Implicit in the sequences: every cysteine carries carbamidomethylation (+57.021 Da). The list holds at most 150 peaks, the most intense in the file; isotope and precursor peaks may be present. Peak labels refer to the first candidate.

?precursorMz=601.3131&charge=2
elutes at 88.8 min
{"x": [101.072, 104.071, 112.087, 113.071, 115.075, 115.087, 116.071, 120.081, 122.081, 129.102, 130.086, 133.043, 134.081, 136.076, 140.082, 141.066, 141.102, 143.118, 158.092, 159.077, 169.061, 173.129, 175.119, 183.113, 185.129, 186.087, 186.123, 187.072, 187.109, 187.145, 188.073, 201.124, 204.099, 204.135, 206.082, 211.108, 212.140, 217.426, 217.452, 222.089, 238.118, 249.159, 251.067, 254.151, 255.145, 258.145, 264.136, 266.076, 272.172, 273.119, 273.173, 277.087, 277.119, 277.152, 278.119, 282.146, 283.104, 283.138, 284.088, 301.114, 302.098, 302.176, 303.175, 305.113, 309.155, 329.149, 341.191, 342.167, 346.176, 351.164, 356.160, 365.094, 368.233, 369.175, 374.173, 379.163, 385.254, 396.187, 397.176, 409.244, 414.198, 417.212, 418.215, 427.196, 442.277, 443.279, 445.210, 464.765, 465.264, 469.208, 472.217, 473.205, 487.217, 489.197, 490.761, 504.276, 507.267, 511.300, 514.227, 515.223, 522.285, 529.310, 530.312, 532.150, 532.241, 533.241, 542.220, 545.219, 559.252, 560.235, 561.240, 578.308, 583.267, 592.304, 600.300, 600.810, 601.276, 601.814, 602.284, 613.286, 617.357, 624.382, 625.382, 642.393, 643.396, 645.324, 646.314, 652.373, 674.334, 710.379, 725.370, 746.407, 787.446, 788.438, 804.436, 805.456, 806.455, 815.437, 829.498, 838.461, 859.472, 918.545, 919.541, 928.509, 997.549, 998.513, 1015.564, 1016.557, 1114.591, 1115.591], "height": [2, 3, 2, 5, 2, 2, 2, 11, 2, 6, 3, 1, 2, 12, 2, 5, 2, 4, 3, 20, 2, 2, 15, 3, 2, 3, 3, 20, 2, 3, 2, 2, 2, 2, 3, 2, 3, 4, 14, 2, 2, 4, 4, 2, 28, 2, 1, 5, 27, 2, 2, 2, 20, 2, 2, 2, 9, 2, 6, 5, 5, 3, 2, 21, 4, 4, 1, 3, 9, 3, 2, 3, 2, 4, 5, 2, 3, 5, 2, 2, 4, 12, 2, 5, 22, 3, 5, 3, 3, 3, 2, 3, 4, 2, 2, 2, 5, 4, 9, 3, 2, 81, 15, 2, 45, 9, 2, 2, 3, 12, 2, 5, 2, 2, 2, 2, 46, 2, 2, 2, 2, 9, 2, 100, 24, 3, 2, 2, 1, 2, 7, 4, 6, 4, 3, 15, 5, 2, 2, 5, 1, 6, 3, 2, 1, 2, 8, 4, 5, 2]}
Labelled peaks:
| m/z | ion |
|---|---|
| 112.09 | immonium R-NH3 |
| 136.08 | immonium Y |
| 158.09 | y1-NH3 |
| 159.08 | a2 |
| 169.06 | b2-H2O |
| 173.13 | internal IS-CO |
| 175.12 | y1 |
| 183.11 | internal N(-17.03)L-CO |
| 187.07 | b2 |
| 188.07 | b2 iso1 |
| 201.12 | internal IS |
| 211.11 | internal N(-17.03)L |
| 255.15 | y2-NH3 |
| 258.15 | internal ISG |
| 266.08 | b3-H2O |
| 272.17 | y2 |
| 273.17 | y2 iso1 |
| 282.15 | internal AN(-17.03)L |
| 284.09 | b3 |
| 368.23 | y3-NH3 |
| 369.18 | a4 |
| 374.17 | internal N(-17.03)LY |
| 379.16 | b4-H2O |
| 385.25 | y3 |
| 397.18 | b4 |
| 442.28 | y4 |
| 443.28 | y4 iso1 |
| 445.21 | internal AN(-17.03)LY |
| 511.30 | y5-H2O |
| 529.31 | y5 |
| 530.31 | y5 iso1 |
| 532.24 | a5 |
| 533.24 | a5 iso1 |
| 542.22 | b5-H2O |
| 560.24 | b5 |
| 561.24 | b5 iso1 |
| 592.30 | precursor-H2O 2+ |
| 624.38 | y6-H2O |
| 625.38 | y6-H2O iso1 |
| 642.39 | y6 |
| 643.40 | y6 iso1 |
| 787.45 | y7-H2O |
| 788.44 | y7-NH3 |
| 805.46 | y7 |
| 806.46 | y7 iso1 |
| 918.55 | y8 |
| 919.54 | y8 iso1 |
| 997.55 | y9-H2O |
| 1015.56 | y9 |
Candidate: DAN(-17.03)LYISGLPR
Confidence: 75%
Runners-up: none in contention
Observed mass: 1200.612 Da

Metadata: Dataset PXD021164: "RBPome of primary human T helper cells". The material is from Homo sapiens. Digested with trypsin. Spectra were acquired by HCD fragmentation; the instrument was Q Exactive HF.